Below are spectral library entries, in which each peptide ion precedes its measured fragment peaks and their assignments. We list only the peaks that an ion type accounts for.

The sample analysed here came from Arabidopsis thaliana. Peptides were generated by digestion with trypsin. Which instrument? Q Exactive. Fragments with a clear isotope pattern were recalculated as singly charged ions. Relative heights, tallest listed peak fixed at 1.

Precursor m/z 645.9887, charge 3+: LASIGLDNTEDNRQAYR
136.08 : 0.06 imm. Y
157.13 : 0.12 a2
173.13 : 0.13 internal SI-CO
175.12 : 0.06 y1
185.13 : 0.18 b2
201.12 : 0.04 internal SI
254.15 : 0.08 b3-H2O
272.16 : 0.06 b3
807.42 : 0.14 y6
832.90 : 0.10 y14(2+)
1266.58 : 0.19 y10
1381.61 : 0.13 y11
1494.69 : 0.10 y12
1551.72 : 1.00 y13
1751.83 : 0.50 y15
1822.87 : 0.20 y16
Confidence in the match: 0.99

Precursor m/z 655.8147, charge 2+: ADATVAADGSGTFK
120.08 : 0.14 imm. F
129.10 : 0.26 y1-H2O
171.11 : 0.11 internal VA
187.07 : 0.23 b2
258.11 : 0.19 b3
341.14 : 0.40 b4-H2O
359.16 : 0.25 b4
596.31 : 0.12 y6
711.32 : 0.14 y7
782.37 : 0.33 y8
853.41 : 1.00 y9
952.47 : 0.28 y10
Confidence in the match: 0.99